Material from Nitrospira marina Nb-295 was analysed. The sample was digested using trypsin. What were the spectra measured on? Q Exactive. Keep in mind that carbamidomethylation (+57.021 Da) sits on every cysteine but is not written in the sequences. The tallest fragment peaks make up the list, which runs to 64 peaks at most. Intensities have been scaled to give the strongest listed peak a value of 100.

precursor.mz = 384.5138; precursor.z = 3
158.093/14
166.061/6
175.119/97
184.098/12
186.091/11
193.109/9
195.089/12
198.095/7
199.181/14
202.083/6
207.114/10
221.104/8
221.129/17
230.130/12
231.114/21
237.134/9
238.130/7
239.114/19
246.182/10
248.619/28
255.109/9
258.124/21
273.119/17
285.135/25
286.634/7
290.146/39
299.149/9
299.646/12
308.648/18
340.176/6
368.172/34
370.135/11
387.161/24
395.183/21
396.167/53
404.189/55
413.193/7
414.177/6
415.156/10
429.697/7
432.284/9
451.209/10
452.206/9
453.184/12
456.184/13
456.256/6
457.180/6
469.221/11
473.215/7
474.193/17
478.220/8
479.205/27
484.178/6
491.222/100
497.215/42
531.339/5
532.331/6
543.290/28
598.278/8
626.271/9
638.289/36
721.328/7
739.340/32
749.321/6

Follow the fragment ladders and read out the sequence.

Precursor m/z = 384.5138, charge = 3+, neutral mass = 1150.520 Da.

y ions in order from the C-terminus, measured from water plus a proton (19.018):
y1 175.119: +156.101 = R
y2 290.146: +115.027 = D
y3 404.189: +114.043 = N
y4 491.222: +87.033 = S
y5 638.289: +147.067 = F
y6 739.340: +101.051 = T
The whole peptide (MH+) lies 412.19 above the last y ion, matching a gap that this step does not resolve

These steps get as far as <gap 412.19>TFSNDR, leaving the gaps open.

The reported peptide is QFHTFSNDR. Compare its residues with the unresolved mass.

QFH accounts for the 412.19 gap (calc. 412.186).
Calculated mass 1150.516 Da; observed 1150.520 Da.

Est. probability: 0.99
Explained peaks: y1 +R 175.119, y2 +D 290.146, y3 +N 404.189, y4 +S 491.222, y5 +F 638.289, y6 +T 739.340, b3 +QFH 413.193, y1-NH3 158.093, y2-NH3 273.119, y3-NH3 387.161, y4-H2O 473.215, y4-NH3 474.193, y6-H2O 721.328, y7-H2O^2 429.697, b2-H2O 258.124, b3-H2O 395.183, b3-NH3 396.167, b3-H2O^2 198.095, b4-NH3 497.215, b4-H2O^2 248.619, internal-SN 202.083, internal-HT-H2O 221.104, internal-HT 239.114, internal-FH 285.135